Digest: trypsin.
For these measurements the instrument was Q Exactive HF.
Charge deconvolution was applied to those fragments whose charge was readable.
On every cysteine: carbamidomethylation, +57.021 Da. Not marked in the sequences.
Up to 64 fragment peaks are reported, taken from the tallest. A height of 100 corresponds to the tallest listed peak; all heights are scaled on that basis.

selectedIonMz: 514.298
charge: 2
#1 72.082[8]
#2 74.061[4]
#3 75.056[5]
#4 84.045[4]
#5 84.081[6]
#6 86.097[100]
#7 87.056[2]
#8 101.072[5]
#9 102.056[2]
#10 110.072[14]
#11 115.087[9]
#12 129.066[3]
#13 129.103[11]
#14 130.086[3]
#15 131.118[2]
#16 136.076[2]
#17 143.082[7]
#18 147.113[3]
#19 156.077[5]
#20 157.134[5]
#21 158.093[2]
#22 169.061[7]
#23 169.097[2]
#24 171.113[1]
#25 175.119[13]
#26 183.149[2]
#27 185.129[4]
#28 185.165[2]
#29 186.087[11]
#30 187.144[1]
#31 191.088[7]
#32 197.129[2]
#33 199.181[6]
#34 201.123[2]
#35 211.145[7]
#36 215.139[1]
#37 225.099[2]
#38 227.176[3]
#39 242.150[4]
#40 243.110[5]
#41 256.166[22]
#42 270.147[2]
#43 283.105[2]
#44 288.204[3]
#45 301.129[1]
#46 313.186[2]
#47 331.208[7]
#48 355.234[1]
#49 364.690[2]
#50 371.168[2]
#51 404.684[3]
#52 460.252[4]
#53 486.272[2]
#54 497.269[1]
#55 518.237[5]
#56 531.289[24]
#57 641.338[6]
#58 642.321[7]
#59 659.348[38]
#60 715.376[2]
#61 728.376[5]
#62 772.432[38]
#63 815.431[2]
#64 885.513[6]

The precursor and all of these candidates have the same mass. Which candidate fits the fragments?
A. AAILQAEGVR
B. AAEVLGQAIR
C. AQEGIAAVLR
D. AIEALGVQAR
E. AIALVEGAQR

Choice A (AAILQAEGVR). Number of matched b and y ions: 9 for A, 4 for B, 2 for C, 2 for D and 5 for E.

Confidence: very high, 99%
Ions assigned:
- immonium V, 72.082
- immonium E-H2O, 84.045
- immonium L/I, 86.097
- immonium Q, 101.072
- immonium E, 102.056
- a2, 115.087
- b2, 143.082
- internal AI-CO, 157.134
- y1-NH3, 158.093
- y1, 175.119
- internal AI, 185.129
- internal IL-CO, 199.181
- internal IL, 227.176
- internal LQ, 242.150
- b3, 256.166
- internal LQA, 313.186
- y3, 331.208
- internal ILQ, 355.234
- y4, 460.252
- y5, 531.289
- y6-H2O, 641.338
- y6-NH3, 642.321
- y6, 659.348
- y7, 772.432
- y8, 885.513